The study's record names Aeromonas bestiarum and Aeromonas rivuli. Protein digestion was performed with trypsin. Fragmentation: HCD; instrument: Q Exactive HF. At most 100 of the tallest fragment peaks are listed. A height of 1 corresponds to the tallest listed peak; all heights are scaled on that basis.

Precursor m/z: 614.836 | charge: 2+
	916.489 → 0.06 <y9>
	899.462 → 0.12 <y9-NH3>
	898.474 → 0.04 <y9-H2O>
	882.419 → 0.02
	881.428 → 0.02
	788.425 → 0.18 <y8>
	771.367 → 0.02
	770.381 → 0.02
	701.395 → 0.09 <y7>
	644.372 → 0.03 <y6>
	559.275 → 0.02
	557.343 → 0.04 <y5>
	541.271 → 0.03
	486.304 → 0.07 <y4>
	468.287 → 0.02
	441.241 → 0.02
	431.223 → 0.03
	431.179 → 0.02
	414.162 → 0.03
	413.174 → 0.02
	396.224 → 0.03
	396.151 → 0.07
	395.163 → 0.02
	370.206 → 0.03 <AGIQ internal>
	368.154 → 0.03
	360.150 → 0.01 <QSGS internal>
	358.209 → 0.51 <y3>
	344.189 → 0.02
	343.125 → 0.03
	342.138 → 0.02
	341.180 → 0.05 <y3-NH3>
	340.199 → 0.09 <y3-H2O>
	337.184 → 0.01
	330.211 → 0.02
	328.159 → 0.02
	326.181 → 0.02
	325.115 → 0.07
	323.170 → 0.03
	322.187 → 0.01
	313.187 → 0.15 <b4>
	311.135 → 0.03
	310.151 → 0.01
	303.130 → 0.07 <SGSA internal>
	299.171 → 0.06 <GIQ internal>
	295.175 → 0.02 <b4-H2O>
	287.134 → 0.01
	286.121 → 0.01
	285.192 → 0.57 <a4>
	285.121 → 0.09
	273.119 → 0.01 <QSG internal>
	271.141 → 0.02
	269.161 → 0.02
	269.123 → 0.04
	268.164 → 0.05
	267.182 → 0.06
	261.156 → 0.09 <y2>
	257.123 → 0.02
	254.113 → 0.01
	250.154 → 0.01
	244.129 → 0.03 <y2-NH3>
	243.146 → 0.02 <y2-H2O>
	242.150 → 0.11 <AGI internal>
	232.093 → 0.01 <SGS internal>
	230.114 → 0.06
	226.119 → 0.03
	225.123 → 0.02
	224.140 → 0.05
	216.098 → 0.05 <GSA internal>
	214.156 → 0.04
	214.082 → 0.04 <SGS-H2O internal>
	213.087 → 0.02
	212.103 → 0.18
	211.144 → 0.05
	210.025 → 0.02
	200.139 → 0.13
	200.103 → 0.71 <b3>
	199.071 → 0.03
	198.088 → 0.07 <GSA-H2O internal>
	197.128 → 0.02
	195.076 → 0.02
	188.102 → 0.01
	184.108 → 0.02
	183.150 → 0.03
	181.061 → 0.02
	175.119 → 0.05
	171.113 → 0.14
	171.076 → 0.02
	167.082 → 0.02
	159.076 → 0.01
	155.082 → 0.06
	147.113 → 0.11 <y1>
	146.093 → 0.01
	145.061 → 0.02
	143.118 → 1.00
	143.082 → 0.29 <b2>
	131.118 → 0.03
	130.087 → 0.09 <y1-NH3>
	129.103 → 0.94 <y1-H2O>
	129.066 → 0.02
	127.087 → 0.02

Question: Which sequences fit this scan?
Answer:
- AAGIQSGSAKPNK, firm, 99%

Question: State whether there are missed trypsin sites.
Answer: Zero.